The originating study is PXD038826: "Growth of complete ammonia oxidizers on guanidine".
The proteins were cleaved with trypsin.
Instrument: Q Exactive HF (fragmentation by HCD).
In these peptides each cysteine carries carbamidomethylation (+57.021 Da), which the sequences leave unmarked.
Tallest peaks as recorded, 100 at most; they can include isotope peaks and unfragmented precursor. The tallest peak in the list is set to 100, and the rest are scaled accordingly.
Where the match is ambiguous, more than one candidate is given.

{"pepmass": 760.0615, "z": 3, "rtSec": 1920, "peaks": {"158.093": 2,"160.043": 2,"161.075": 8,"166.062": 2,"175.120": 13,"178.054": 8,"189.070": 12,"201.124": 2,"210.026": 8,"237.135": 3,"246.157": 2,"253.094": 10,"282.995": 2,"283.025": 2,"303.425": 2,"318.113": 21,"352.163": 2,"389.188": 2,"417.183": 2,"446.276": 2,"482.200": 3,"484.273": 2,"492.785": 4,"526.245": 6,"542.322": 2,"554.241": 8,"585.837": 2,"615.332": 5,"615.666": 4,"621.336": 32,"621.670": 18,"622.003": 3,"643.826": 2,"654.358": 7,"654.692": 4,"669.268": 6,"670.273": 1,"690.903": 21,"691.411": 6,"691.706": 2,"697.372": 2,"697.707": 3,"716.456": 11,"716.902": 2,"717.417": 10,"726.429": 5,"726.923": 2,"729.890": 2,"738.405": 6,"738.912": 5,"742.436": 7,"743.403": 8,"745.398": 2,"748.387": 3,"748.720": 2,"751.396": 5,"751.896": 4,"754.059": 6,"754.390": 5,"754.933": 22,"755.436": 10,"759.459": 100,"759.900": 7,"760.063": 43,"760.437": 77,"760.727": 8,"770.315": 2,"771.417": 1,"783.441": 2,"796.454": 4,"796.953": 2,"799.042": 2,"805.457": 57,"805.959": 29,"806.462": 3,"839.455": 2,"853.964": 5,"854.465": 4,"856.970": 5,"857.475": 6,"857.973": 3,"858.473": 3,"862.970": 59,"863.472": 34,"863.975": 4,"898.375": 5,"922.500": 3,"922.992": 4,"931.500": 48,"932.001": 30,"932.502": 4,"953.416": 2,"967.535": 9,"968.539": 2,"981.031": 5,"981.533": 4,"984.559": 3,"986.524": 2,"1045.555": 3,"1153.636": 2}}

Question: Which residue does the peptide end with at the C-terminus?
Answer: The residue is arginine (R).

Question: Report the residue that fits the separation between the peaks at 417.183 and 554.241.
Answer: The separation is 137.058, consistent with histidine (H) at residue mass 137.059.

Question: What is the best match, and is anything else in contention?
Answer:
1) GMEVHDTGAPISVPVGRETLGR: 99%

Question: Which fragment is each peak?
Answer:
y1-NH3 158.093
a2 161.075
y1 175.120
b2 189.070
IS internal 201.124
VH internal 237.135
HD internal 253.094
b3 318.113
VHD internal 352.163
a4 389.188
b4 417.183
y4 446.276
y9-NH3++ 484.273
y9++ 492.785
a5 526.245
y10++ 542.322
b5 554.241
y11++ 585.837
y19+++ 654.358
y19+++ isotope 654.692
b6 669.268
b6 isotope 670.273
y13++ 690.903
y20+++ 697.372
y20+++ isotope 697.707
y14-H2O++ 717.417
y14++ 726.429
p-H2O+++ 754.059
p-H2O+++ isotope 754.390
y15++ 754.933
y15++ isotope 755.436
p+++ 760.063
b7 770.315
y7-NH3 771.417
y16-H2O++ 796.454
y16-H2O++ isotope 796.953
y16++ 805.457
y16++ isotope 805.959
y16++ 2nd isotope 806.462
y17-H2O++ 853.964
y17-H2O++ isotope 854.465
y17++ 862.970
y17++ isotope 863.472
y17++ 2nd isotope 863.975
b9 898.375
y18-H2O++ 922.500
y18-NH3++ 922.992
y18++ 931.500
y18++ isotope 932.001
y18++ 2nd isotope 932.502
y9-NH3 967.535
y9-NH3 isotope 968.539
y19++ 981.031
y19++ isotope 981.533
y9 984.559
y20++ 1045.555
y11-NH3 1153.636